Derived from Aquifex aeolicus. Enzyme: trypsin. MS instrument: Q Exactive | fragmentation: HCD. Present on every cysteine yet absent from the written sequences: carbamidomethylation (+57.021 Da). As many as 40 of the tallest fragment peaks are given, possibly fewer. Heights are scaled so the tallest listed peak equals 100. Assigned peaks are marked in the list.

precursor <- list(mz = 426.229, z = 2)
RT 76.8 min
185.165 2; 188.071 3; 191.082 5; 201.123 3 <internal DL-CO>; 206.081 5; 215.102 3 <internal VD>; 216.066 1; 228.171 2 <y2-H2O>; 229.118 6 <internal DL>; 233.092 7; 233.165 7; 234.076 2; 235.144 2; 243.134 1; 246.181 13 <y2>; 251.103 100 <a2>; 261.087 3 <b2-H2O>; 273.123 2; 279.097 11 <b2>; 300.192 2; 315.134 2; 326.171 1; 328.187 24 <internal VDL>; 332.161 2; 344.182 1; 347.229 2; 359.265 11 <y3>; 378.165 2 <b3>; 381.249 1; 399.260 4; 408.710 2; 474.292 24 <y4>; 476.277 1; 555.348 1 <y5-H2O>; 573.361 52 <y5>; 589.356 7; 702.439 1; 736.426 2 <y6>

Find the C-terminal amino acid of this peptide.
Lysine (K)

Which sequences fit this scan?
{"DYVDLVK": "99%"}

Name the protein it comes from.
Ferredoxin oxidoreductase beta subunit (forB2, O67230), residues 19 to 25.

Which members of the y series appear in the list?
y2, y3, y4, y5 and y6.

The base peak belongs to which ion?
At m/z 251.103: a2, corresponding to the first 2 residues (DY), charge 1+, minus CO.

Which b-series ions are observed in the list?
b2 and b3.